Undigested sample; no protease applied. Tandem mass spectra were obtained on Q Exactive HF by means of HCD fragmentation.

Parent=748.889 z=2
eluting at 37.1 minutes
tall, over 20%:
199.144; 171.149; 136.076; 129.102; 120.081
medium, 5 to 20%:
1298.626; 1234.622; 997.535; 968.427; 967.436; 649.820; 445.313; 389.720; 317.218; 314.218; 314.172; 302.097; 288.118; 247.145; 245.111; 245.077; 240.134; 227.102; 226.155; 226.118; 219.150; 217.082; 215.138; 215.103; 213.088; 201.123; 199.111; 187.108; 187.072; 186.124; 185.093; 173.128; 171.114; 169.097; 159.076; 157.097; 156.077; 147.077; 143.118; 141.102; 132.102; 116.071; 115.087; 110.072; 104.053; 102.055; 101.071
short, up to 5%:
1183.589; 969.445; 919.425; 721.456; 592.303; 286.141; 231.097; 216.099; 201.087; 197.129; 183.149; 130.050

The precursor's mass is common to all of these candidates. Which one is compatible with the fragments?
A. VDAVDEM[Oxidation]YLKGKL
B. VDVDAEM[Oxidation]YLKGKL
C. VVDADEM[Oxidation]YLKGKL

Answer: C

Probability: 99%
Assignments: 132.102: y(1), 317.218: y(3), 445.313: y(4), 721.456: y(6), 997.535: y(8), 1183.589: y(10), 592.303: y(10)^2, 1298.626: y(11), 649.820: y(11)^2, 199.144: b(2), 314.172: b(3), 1234.622: y(11)-CH4SO, 171.149: a(2), 286.141: internal VDA, 302.097: internal DAD, 314.218: internal KGK, 102.055: Imm-E, 104.053: Imm-M, 136.076: Imm-Y